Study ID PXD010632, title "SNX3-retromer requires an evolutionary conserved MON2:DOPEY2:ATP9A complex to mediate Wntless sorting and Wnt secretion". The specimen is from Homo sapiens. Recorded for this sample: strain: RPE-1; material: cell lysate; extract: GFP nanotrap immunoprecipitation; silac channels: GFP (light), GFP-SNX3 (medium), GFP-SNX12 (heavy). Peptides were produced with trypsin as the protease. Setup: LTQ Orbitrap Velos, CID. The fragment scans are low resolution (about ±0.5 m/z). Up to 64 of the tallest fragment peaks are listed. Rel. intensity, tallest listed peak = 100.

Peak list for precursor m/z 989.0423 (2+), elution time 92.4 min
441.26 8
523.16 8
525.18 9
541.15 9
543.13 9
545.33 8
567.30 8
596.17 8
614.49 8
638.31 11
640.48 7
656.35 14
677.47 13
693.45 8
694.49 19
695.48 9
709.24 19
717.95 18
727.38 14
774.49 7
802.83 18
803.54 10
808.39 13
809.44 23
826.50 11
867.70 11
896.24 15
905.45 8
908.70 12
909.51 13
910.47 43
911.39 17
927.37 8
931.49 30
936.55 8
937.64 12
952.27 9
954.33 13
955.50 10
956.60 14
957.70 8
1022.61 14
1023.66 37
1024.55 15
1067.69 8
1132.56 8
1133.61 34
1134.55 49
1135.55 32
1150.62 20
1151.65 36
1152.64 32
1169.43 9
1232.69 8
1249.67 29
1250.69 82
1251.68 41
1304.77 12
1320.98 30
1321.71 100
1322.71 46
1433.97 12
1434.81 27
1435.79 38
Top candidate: DAGEGLLAVQITDQEGK[Label:2H(4)]PK[Label:2H(4)] [almost certain]
Elemental formula: C84H133[2H]8N23O31 | Calculated monoisotopic mass: 1976.0666 Da | Error: +1.7 ppm | Matched intensity: 62% | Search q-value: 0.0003 | From protein: Filamin-B (FLNB, O75369) | Protein positions: 1546-1564 | Protein's organism: Homo sapiens | Observed mass: 1976.070 Da | Order not fixed by the main ion series: E4-G5, Q14-K19
Annotated peaks:
y12	1321.71
y11	1250.69
y12 13C	1322.71
y8	910.47
y11 13C	1251.68
y9	1023.66
y10	1151.65
y10 13C	1152.64
y18^2	931.49
y13	1434.81
y7	809.44
b12-H2O	1150.62
y6	694.49
b8-H2O	709.24
y13^2	717.95
y8 13C	911.39
y9 13C	1024.55
y17^2	896.24
b8	727.38
b7	656.35
b9-H2O	808.39
b10	954.33
b9	826.50
y16^2	867.70
b7-H2O	638.31
b10 13C	955.50
y6 13C	695.48
b6	543.13
b6-H2O	525.18
b11	1067.69
b10-H2O	936.55
y11-H2O	1232.69
y14^2	774.49